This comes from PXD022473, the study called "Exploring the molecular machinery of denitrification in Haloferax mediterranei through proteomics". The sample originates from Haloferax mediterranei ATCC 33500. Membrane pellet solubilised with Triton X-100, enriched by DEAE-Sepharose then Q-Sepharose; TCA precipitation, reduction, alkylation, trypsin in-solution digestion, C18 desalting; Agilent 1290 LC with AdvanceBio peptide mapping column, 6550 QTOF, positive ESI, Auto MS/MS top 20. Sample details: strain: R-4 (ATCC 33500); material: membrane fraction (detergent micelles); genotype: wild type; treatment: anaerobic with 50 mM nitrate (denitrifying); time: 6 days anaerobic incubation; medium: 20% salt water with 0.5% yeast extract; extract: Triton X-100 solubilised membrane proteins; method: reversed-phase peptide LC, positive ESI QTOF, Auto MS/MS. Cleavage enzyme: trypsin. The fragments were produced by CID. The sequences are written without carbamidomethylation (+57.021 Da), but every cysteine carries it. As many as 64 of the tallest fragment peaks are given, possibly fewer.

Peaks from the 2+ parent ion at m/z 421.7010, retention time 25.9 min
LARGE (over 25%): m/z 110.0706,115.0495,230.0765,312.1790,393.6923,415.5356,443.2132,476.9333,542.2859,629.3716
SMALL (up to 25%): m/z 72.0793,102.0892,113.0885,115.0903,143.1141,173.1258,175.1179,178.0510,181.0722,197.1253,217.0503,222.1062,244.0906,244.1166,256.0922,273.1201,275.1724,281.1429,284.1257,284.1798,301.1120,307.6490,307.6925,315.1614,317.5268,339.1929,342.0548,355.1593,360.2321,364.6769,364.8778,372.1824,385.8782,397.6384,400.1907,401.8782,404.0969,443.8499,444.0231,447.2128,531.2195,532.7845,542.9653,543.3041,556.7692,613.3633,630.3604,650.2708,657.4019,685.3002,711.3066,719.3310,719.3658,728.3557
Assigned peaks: y(1) = 175.1179, y(2) = 312.1790, y(3) = 443.2132, y(4) = 542.2859, y(6) = 728.3557, y(6)++ = 364.6769, b(2) = 115.0495, b(3) = 230.0765, b(4) = 301.1120, b(6) = 531.2195, y(6)-NH3 = 711.3066, b(7)-H2O = 650.2708, a(4) = 273.1201, internal-GDA = 244.0906, immonium V = 72.0793, immonium H = 110.0706
First choice: GGDAVMHR (confident)
Formula: C33H55N13O11S | Precursor error: +1.2 ppm | Backbone bonds with an ion: 6 of 7 | Protein match: Extracellular solute-binding protein (rbsB-2, I3R826) | Termini: one end was not made by the enzyme